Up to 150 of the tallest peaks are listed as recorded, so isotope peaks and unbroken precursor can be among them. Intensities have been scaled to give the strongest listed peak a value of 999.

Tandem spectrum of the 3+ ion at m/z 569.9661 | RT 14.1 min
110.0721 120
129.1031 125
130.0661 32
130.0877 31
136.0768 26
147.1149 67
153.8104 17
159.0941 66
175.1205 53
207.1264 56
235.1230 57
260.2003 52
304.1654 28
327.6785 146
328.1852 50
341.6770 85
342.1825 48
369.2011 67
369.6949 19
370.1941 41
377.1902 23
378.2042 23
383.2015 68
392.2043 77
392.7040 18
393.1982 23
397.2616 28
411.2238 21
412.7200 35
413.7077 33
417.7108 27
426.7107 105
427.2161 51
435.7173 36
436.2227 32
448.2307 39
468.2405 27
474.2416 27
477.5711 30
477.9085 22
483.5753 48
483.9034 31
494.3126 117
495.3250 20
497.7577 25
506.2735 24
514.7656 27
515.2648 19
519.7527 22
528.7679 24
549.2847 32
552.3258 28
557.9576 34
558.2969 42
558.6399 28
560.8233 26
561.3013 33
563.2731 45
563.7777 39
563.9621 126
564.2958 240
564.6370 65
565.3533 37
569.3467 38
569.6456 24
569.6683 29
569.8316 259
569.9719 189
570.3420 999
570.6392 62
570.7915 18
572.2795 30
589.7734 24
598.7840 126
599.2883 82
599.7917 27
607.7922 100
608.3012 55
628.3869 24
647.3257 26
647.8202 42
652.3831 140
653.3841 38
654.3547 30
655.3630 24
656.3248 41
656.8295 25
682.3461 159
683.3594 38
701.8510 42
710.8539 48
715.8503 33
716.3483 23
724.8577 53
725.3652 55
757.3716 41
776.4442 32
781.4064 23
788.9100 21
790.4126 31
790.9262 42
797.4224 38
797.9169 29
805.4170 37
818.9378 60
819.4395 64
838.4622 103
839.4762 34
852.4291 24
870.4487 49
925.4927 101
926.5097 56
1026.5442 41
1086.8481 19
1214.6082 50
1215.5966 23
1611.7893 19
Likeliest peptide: AGYRPHTSWSAPHIK
Confidence: 0.99
Share of listed intensity explained: 47%; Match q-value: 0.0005; Residues whose order the peaks leave open: Y3-R4, P5-H6
Interpreted peaks: H immonium (110.0721); y1-H2O (129.1031); y1-NH3 (130.0877); Y immonium (136.0768); y1 (147.1149); W immonium (159.0941); internal-PH-CO (207.1264); internal-PH (235.1230); y2 (260.2003); b6^2 (341.6770); b7-H2O^2 (383.2015); b7^2 (392.2043); b7^2 13C (392.7040); y3 (397.2616); y7-NH3^2 (411.2238); b8-H2O^2 (426.7107); b8-H2O^2 13C (427.2161); b8^2 (435.7173); b8^2 13C (436.2227); b4 (448.2307); y4 (494.3126); b9-H2O^2 (519.7527); b9^2 (528.7679); b10-H2O^2 (563.2731); b10-H2O^2 13C (563.7777); parent-H2O^3 (563.9621); parent-NH3^3 (564.2958); y5 (565.3533); b10^2 (572.2795); b11-H2O^2 (598.7840); b11-H2O^2 13C (599.2883); b11-H2O^2 13C2 (599.7917); b11^2 (607.7922); b12-H2O^2 (647.3257); y6 (652.3831); y6 13C (653.3841); a6 (654.3547); a6 13C (655.3630); b12^2 (656.3248); b12^2 13C (656.8295); b6 (682.3461); b13-H2O^2 (715.8503); b13-H2O^2 13C (716.3483); b13^2 (724.8577); b13^2 13C (725.3652); y13-H2O^2 (781.4064); y13^2 (790.4126); y14^2 (818.9378); y14^2 13C (819.4395); y7 (838.4622); b8-H2O (852.4291); y8 (925.4927); y9 (1026.5442)

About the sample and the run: The analysed material came from Acididesulfobacillus acetoxydans. The sample: strain: DSM 29876; material: cells; medium: anoxic basal medium with glycerol and yeast extract; time: mid-exponential phase; treatment: sulfate as electron acceptor (20 mM sulfate). The peptides result from digestion with trypsin. MS2 spectra: HCD, acquired on Orbitrap Exploris 480.